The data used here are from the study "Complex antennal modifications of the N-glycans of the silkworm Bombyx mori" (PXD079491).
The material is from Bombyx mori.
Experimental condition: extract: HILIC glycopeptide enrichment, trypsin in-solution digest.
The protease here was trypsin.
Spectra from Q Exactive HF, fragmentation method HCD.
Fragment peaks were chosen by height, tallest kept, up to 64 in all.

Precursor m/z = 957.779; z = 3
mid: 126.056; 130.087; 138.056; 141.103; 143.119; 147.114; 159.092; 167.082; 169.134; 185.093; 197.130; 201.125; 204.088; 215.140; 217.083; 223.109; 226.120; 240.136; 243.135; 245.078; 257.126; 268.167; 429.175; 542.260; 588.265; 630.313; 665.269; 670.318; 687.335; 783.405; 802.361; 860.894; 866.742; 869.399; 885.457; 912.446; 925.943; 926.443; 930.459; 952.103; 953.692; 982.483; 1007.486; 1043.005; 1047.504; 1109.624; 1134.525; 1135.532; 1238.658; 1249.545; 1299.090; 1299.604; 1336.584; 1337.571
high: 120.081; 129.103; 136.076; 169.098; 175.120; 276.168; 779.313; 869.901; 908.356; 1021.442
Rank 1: KTENDVDKLTDEFSDLIENC[+57.0215]NDTR (confident, 99%)
Calculated mass: 2870.2876 Da
Matched intensity: 51%
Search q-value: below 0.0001
Stretches of unproven order: K1-D5, L9-D11, E12-F13, C20-D22
Marked peaks:
| m/z | ion |
|---|---|
| 120.081 | imm. F |
| 175.120 | y1 |
| 197.130 | int. LT-H2O |
| 215.140 | int. LT |
| 217.083 | int. TD |
| 243.135 | int. IE |
| 245.078 | int. DE |
| 276.168 | y2 |
| 588.265 | b5 |
| 630.313 | b11^2+ |
| 665.269 | y5 |
| 687.335 | b6 |
| 779.313 | y6 |
| 802.361 | b7 |
| 869.399 | b15^2+ |
| 869.901 | b15^2+ iso1 |
| 908.356 | y7 |
| 912.446 | b8-H2O |
| 925.943 | b16^2+ |
| 926.443 | b16^2+ iso1 |
| 930.459 | b8 |
| 952.103 | p-NH3^3+ |
| 982.483 | b17^2+ |
| 1021.442 | y8 |
| 1134.525 | y9 |
| 1135.532 | y9 iso1 |
| 1249.545 | y10 |
| 1336.584 | y11 |